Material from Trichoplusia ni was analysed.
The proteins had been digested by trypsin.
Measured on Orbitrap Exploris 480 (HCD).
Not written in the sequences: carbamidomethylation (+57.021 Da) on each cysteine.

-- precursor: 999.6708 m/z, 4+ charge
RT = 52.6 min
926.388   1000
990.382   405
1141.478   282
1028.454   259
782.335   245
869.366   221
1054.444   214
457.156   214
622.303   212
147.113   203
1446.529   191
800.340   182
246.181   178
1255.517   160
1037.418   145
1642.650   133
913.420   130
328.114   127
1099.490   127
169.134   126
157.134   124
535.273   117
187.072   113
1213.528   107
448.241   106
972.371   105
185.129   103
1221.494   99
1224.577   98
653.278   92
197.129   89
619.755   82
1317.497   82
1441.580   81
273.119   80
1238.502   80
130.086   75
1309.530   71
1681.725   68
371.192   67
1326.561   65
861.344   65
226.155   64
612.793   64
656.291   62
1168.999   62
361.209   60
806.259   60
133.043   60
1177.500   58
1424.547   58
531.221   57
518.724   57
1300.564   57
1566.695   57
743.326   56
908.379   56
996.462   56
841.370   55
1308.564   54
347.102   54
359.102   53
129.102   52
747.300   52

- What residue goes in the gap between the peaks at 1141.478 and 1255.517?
  A residue mass of 114.043, that of asparagine (N), matches the observed gap of 114.039.

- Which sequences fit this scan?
    ALGECSEGGEPDDEPVPKEEGDSGIDANSQGSCSSSDVK - confident, 99%

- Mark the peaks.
  y1-H2O = 129.10; y1-NH3 = 130.09; imm C(cam) = 133.04; y1 = 147.11; a2 = 157.13; internal PV-CO = 169.13; b2 = 185.13; internal GE = 187.07; internal PV = 197.13; internal PK = 226.16; y2 = 246.18; internal ANS = 273.12; internal PDD = 328.11; internal GEC = 347.10; y3 = 361.21; b4 = 371.19; y4 = 448.24; internal EPDD = 457.16; y10-H2O²⁺ = 518.72; b5 = 531.22; y5 = 535.27; y12-NH3²⁺ = 619.76; y6 = 622.30; internal PDDEPV = 653.28; internal PKEEGD = 656.29; b7 = 747.30; y7 = 782.34; b9 = 861.34; y8 = 869.37; y9-H2O = 908.38; y9 = 926.39; b10-H2O = 972.37; b10 = 990.38; y10-NH3 = 1037.42; y10 = 1054.44; y11 = 1141.48; y23-NH3²⁺ = 1169.00; y23²⁺ = 1177.50; b24²⁺ = 1221.49; y12-NH3 = 1238.50; y12 = 1255.52; y13-NH3 = 1309.53; b13 = 1317.50; y13 = 1326.56; y14-NH3 = 1424.55; y14 = 1441.58; b14 = 1446.53; b16 = 1642.65

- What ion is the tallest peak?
  The peak at m/z 926.388 comes from y9, that is, the last 9 residues (GSCSSSDVK), charge 1+.

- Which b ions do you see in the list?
  b2, b4, b5, b7, b9, b10, b13, b14, b16 and b24.